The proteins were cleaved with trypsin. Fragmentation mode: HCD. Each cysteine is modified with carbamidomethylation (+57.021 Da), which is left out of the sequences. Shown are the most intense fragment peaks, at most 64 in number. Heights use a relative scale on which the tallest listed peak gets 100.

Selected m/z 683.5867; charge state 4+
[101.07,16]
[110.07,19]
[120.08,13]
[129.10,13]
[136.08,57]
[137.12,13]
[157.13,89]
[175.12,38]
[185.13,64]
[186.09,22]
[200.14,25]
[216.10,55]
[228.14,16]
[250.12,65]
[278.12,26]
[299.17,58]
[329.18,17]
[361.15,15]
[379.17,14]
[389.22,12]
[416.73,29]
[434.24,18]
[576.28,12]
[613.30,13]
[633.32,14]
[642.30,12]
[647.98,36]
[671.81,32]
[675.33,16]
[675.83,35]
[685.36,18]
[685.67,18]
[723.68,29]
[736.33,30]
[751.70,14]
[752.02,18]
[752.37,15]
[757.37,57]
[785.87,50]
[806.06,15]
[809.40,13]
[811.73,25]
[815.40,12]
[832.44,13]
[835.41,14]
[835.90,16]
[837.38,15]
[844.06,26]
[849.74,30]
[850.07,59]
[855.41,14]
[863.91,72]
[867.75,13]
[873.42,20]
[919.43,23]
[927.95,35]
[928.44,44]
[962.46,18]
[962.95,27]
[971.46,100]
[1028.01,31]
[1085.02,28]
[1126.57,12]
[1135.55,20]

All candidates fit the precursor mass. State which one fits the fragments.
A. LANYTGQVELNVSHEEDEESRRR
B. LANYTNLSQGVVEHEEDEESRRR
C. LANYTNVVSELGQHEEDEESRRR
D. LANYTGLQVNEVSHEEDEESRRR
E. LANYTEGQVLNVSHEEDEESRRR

LANYTNLSQGVVEHEEDEESRRR, candidate B. Matched b and y ions per candidate: 13 for A, 23 for B, 15 for C, 13 for D and 14 for E.

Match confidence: 99%
Peak assignments: 971.46 = y16²⁺, 157.13 = a2, 863.91 = y14²⁺, 250.12 = internal-NY-CO, 185.13 = b2, 850.07 = y21³⁺+i, 299.17 = b3, 136.08 = Y immonium, 757.37 = y19³⁺, 216.10 = internal-TN, 785.87 = y12²⁺, 928.44 = y15²⁺+i, 175.12 = y1, 647.98 = y16³⁺, 927.95 = y15²⁺, 671.81 = y10²⁺, 1028.01 = y17²⁺, 849.74 = y21³⁺, 736.33 = y11²⁺, 416.73 = y6²⁺, 723.68 = y18³⁺, 1085.02 = y18²⁺, 962.95 = y16-NH3²⁺, 278.12 = internal-NY, 811.73 = y20³⁺, 200.14 = internal-NL-CO, 919.43 = y15-NH3²⁺, 186.09 = internal-AN, 873.42 = y22³⁺, 1135.55 = y19²⁺, 110.07 = H immonium, 685.67 = y17³⁺, 962.46 = y16-H2O²⁺, 329.18 = internal-TNL, 835.90 = y13²⁺+i, 101.07 = Q immonium, 228.14 = internal-NL, 361.15 = internal-NYT-H2O, 835.41 = y13²⁺, 379.17 = internal-NYT, 832.44 = y6, 576.28 = y14³⁺